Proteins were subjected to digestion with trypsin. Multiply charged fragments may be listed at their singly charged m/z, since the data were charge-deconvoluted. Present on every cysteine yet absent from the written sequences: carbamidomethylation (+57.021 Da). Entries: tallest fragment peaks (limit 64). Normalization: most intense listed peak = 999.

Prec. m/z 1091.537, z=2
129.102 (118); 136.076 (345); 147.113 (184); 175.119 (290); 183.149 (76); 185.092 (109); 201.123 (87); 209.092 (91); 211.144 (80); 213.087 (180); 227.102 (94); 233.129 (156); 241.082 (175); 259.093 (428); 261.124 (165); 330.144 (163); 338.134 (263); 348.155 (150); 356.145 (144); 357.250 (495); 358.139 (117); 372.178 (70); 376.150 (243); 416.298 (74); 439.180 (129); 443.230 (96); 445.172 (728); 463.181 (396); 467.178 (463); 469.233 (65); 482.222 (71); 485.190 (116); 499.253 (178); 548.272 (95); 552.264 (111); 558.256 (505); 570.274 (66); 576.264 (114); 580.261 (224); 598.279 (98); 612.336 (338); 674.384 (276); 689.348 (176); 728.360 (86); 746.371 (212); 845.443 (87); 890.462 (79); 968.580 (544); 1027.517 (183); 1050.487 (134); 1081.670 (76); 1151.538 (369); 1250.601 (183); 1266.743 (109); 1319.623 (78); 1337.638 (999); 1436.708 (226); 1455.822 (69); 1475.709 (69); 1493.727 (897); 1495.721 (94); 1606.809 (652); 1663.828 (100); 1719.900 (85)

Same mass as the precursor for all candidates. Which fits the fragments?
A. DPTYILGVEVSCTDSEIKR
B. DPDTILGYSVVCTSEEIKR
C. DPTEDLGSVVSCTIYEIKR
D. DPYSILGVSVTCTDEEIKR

DPYSILGVSVTCTDEEIKR (D). Count the b and y ions that match: 3 for A, 4 for B, 3 for C and 19 for D.

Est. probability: 99%
Annotated peaks:
m/z 175.119: y1
m/z 416.298: y3
m/z 674.384: y5
m/z 890.462: y7
m/z 1050.487: y8
m/z 1151.538: y9
m/z 1250.601: y10
m/z 1337.638: y11
m/z 1436.708: y12
m/z 1493.727: y13
m/z 1606.809: y14
m/z 1719.900: y15
m/z 213.087: b2
m/z 376.150: b3
m/z 463.181: b4
m/z 576.264: b5
m/z 689.348: b6
m/z 746.371: b7
m/z 845.443: b8
m/z 1319.623: y11-H2O
m/z 1475.709: y13-H2O
m/z 358.139: b3-H2O
m/z 445.172: b4-H2O
m/z 558.256: b5-H2O
m/z 728.360: b7-H2O
m/z 185.092: a2
m/z 348.155: a3
m/z 548.272: a5
m/z 201.123: internal SI
m/z 233.129: internal PY-CO
m/z 241.082: internal EE-H2O
m/z 259.093: internal EE
m/z 261.124: internal PY
m/z 372.178: internal EEI
m/z 136.076: imm Y